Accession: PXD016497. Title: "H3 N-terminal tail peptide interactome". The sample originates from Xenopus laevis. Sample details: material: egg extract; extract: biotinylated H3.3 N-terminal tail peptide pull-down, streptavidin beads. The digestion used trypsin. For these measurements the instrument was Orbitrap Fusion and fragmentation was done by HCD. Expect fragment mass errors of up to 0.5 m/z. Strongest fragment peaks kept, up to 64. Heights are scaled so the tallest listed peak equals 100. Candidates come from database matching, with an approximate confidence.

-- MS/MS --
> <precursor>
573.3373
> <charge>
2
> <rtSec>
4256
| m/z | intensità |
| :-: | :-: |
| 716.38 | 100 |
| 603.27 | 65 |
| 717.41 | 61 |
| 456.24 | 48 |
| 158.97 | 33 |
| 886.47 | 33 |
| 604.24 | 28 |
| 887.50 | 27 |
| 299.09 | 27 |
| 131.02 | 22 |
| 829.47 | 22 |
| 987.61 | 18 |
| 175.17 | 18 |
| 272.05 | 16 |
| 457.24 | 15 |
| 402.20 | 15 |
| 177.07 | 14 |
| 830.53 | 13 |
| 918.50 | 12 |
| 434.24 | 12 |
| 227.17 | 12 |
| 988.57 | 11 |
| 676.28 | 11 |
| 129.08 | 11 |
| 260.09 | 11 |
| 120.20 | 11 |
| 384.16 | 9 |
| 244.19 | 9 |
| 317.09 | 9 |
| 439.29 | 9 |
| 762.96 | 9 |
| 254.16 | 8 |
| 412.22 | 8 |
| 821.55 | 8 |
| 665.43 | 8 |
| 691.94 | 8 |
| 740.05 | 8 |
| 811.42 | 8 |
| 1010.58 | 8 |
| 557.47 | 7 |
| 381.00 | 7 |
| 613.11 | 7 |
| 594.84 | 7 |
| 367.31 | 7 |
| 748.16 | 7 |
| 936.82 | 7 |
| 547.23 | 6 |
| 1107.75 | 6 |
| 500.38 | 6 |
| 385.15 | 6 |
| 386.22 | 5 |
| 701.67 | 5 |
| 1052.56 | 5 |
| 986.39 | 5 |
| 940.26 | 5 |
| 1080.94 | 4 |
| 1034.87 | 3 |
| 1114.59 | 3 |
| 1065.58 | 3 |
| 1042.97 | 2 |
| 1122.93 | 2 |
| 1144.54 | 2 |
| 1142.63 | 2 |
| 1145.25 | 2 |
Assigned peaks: y1 +R at 175.17, y4 +PLA at 456.24, y5 +F at 603.27, y6 +L at 716.38, y7 +I at 829.47, y8 +G at 886.47, y9 +T at 987.61, b2 +SA at 158.97, b3 +T at 260.09, b4 +G at 317.09, y4-NH3 at 439.29, y7-H2O at 811.42, b4-H2O at 299.09, b5-H2O at 412.22, a2 at 131.02, a5 at 402.20, F immonium at 120.20, y4 isotope at 457.24, y5 isotope at 604.24, y6 isotope at 717.41, y7 isotope at 830.53, y9 isotope at 988.57
Shortlist:
- SATGILFPLAR, near certain
Mods: none | Elemental formula: C53H88N14O14 | Intensity explained: 65% | Bond coverage: 7 of 10 | Species: Xenopus laevis | Precursor neutral mass: 1144.660 Da